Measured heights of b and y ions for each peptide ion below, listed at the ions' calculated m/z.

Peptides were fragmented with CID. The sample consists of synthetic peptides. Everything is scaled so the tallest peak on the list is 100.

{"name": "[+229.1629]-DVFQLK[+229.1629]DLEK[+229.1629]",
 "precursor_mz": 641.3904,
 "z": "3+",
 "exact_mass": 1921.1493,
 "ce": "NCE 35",
 "mz_array": [345.197, 376.276, 444.266, 505.318, 545.847, 591.334, 595.371, 602.389, 618.402, 652.884, 666.419, 709.426, 719.393, 733.429, 739.953, 773.948, 789.487, 832.477, 1090.687, 1203.771, 1304.761],
 "intensity_array": [20, 21, 10, 11, 14, 9, 26, 13, 61, 100, 7, 14, 11, 17, 27, 32, 34, 7, 2, 1, 2],
 "ann": ["b1", "y1", "b2", "y2", "y5^2+", "b3", "b6^2+", "y6^2+", "y3", "b7^2+", "y7^2+", "b8^2+", "b4", "y4", "y8^2+", "b9^2+", "y9^2+", "b5", "y5", "y6", "b7"]}

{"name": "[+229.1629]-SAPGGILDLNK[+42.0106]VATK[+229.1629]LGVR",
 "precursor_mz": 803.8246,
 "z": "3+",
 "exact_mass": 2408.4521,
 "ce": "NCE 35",
 "mz_array": [317.202, 331.209, 388.239, 401.279, 444.293, 451.803, 485.292, 536.856, 599.335, 621.908, 669.385, 678.930, 712.419, 735.472, 754.438, 792.985, 825.503, 849.527, 902.598, 934.580, 940.530, 963.091, 973.636, 983.591, 1011.617, 1040.133, 1047.136, 1053.614, 1068.643, 1072.704, 1118.177, 1167.657, 1242.810, 1356.852, 1584.964, 1868.153, 1925.175],
 "intensity_array": [13, 4, 16, 1, 4, 5, 2, 2, 17, 6, 25, 9, 18, 100, 6, 8, 8, 2, 18, 8, 37, 4, 36, 7, 73, 20, 22, 6, 12, 28, 2, 3, 7, 5, 1, 2, 1],
 "ann": ["b1", "y3", "b2", "y5^2+", "y4", "y6^2+", "b3", "y8^2+", "b5", "y9^2+", "b11^2+", "y10^2+", "b6", "y11^2+", "b13^2+", "y12^2+", "b7", "y13^2+", "y6", "y15^2+", "b8", "y16^2+", "y7", "b15^2+", "y17^2+", "b16^2+", "y18^2+", "b9", "b17^2+", "y8", "b18^2+", "b10", "y9", "y10", "y12", "y15", "y16"]}

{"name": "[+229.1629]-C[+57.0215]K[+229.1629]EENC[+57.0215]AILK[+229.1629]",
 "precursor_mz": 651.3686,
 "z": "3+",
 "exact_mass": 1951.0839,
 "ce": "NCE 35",
 "mz_array": [374.233, 376.276, 390.201, 438.754, 489.360, 503.276, 538.802, 560.297, 602.444, 603.323, 640.312, 673.481, 675.831, 732.373, 781.952, 788.915, 833.512, 876.501, 947.555, 1005.544, 1076.597, 1119.587, 1205.640, 1350.655, 1463.739],
 "intensity_array": [4, 34, 4, 25, 77, 26, 1, 20, 40, 12, 30, 24, 100, 83, 8, 29, 12, 3, 14, 3, 5, 3, 2, 2, 2],
 "ann": ["b2^2+", "y1", "b1", "b3^2+", "y2", "b4^2+", "y7^2+", "b5^2+", "y3", "y8^2+", "b6^2+", "y4", "b7^2+", "b8^2+", "y9^2+", "b9^2+", "y5", "b3", "y6", "b4", "y7", "b5", "y8", "b7", "b8"]}

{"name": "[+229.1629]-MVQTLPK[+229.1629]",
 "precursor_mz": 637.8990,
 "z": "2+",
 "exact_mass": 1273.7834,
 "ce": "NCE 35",
 "mz_array": [361.211, 376.276, 460.279, 473.328, 586.413, 588.338, 687.460, 689.385, 802.469, 815.519, 899.522, 914.587],
 "intensity_array": [31, 17, 28, 100, 18, 26, 22, 29, 53, 20, 3, 26],
 "ann": ["b1", "y1", "b2", "y2", "y3", "b3", "y4", "b4", "b5", "y5", "b6", "y6"]}

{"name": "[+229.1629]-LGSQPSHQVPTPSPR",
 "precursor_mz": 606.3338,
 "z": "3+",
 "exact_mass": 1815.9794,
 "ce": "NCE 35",
 "mz_array": [343.254, 377.216, 400.276, 456.257, 468.759, 487.308, 509.775, 532.788, 553.291, 557.304, 582.322, 615.366, 630.849, 654.357, 681.372, 709.363, 712.419, 729.899, 737.873, 753.425, 773.415, 799.451, 821.941, 881.484, 936.510, 1018.543, 1163.637],
 "intensity_array": [1, 1, 2, 6, 13, 3, 6, 75, 2, 5, 84, 16, 3, 100, 3, 1, 1, 2, 2, 28, 2, 17, 2, 15, 6, 2, 1],
 "ann": ["b1", "y7^2+", "b2", "y4", "b7^2+", "b3", "y9^2+", "b8^2+", "y10^2+", "y5", "b9^2+", "b4", "b10^2+", "y6", "b11^2+", "y13^2+", "b5", "b12^2+", "y14^2+", "y7", "b13^2+", "b6", "b14^2+", "y8", "b7", "y9", "b9"]}

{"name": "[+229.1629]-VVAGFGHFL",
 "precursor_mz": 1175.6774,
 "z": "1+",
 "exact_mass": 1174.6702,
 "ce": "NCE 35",
 "mz_array": [329.239, 416.229, 428.307, 473.251, 499.344, 556.366, 620.319, 677.341, 703.434, 748.378, 760.456, 847.446, 897.514, 1044.583],
 "intensity_array": [2, 2, 11, 1, 18, 20, 2, 9, 37, 16, 40, 25, 95, 100],
 "ann": ["b1", "y3", "b2", "y4", "b3", "b4", "y5", "y6", "b5", "y7", "b6", "y8", "b7", "b8"]}

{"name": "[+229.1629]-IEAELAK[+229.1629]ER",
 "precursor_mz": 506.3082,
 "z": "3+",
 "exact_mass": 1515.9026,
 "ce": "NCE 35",
 "mz_array": [343.254, 366.732, 487.795, 543.334, 587.835, 607.381, 672.377, 732.457, 785.461, 856.498],
 "intensity_array": [2, 1, 1, 7, 5, 12, 100, 1, 4, 1],
 "ann": ["b1", "y4^2+", "y6^2+", "b3", "y8^2+", "b7^2+", "b4", "y4", "b5", "b6"]}